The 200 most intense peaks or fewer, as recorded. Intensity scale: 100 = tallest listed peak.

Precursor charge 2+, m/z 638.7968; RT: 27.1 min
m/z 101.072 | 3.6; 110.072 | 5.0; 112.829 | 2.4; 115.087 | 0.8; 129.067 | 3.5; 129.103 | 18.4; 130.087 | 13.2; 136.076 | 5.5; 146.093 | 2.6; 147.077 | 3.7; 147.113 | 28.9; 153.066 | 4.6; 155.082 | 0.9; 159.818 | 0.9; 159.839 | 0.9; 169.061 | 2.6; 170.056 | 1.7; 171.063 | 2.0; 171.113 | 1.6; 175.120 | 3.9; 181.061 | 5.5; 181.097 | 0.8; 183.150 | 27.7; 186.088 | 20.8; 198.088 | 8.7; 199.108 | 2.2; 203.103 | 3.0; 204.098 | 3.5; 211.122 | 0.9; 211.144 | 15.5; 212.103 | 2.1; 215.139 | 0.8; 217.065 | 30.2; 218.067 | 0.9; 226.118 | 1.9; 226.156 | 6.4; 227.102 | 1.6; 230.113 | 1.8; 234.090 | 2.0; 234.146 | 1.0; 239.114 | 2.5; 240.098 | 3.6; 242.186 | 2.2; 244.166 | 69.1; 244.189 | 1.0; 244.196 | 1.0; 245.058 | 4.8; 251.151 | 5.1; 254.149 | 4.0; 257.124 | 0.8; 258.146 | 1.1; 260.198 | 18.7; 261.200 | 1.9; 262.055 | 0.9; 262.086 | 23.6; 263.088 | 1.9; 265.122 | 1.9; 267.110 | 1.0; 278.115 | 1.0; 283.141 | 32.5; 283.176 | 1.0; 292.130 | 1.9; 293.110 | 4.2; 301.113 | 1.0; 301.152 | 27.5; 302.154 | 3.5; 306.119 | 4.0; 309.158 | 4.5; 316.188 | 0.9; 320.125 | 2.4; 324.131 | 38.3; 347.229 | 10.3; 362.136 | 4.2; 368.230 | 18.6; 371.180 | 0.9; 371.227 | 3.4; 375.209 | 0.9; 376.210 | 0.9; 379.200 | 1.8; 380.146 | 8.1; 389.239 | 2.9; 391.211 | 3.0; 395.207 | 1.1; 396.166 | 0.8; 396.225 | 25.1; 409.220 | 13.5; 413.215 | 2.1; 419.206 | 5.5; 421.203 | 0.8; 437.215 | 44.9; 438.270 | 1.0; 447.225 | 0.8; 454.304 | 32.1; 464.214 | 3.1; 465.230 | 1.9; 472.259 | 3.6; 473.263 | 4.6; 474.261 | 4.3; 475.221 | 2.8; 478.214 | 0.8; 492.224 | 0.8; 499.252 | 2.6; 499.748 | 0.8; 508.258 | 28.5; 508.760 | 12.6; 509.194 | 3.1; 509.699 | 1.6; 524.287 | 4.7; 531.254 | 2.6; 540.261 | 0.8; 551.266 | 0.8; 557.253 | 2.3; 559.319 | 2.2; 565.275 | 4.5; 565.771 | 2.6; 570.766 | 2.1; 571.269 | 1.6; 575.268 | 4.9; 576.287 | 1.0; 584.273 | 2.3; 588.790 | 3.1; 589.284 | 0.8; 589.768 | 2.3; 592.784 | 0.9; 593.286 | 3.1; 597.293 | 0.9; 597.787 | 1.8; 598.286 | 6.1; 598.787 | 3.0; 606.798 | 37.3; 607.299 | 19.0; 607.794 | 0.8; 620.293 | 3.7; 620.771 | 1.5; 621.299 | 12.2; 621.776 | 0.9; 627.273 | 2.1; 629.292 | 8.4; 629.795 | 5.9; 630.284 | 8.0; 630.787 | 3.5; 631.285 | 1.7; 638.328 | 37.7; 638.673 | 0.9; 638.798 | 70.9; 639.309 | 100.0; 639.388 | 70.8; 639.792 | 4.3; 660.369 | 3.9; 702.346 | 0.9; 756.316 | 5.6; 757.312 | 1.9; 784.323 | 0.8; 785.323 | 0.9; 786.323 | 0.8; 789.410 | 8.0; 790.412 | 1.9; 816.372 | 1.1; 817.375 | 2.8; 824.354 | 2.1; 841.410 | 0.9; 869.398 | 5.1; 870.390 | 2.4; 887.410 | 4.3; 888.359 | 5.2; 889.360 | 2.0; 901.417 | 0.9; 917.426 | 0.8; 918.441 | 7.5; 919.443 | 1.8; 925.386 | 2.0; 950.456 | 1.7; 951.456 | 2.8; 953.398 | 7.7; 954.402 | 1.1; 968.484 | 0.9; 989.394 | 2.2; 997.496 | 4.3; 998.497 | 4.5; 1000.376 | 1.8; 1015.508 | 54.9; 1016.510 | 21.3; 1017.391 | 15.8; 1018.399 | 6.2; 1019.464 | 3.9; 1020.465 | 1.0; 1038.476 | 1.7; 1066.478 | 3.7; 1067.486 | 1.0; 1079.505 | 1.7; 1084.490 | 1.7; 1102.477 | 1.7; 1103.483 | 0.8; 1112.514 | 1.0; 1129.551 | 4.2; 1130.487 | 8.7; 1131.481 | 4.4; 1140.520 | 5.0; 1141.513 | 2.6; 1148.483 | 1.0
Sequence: M[Oxidation]NPEERDELK (prob. 0.99)
Chemical formula: C51H85N15O21S; Calculated monoisotopic mass: 1275.5765 Da; Precursor error: +2.0 ppm; Bond coverage: 7 of 9; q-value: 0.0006; Precursor neutral mass: 1275.579 Da; Stretches of unproven order: P3-E4, R6-D7
Fragment ions:
129.103: y1-H2O
130.087: y1-NH3
147.113: y1
198.088: b2-CH4SO
234.090: a2
242.186: y2-H2O
245.058: b2-NH3
260.198: y2
261.200: y2 13C
262.086: b2
263.088: b2 13C
371.227: y3-H2O
389.239: y3
395.207: y6(2+)
499.252: y8-H2O(2+)
508.258: y8(2+)
508.760: y8(2+) 13C
565.275: y9(2+)
565.771: y9(2+) 13C
606.798: parent-CH4SO(2+)
607.299: parent-CH4SO(2+) 13C
627.273: internal PEERD
630.284: parent-NH3(2+)
630.787: parent-NH3(2+) 13C
631.285: parent-NH3(2+) 13C2
638.798: parent(2+)
660.369: y5
756.316: internal PEERDE
757.312: internal PEERDE 13C
789.410: y6
790.412: y6 13C
824.354: b7-CH4SO
888.359: b7
889.360: b7 13C
901.417: y7-NH3
953.398: b8-CH4SO
954.402: b8-CH4SO 13C
997.496: y8-H2O
998.497: y8-H2O 13C
1000.376: b8-NH3
1015.508: y8
1016.510: y8 13C
1017.391: b8
1018.399: b8 13C
1066.478: b9-CH4SO
1067.486: b9-CH4SO 13C
1112.514: y9-NH3
1129.551: y9
1130.487: b9
1131.481: b9 13C

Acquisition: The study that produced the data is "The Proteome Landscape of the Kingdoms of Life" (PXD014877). Sample details: organism: Gallus gallus; fraction: high-pH fraction 7. Protein digestion was performed with trypsin. The fragmentation method was HCD, and the measurements were made on Q Exactive.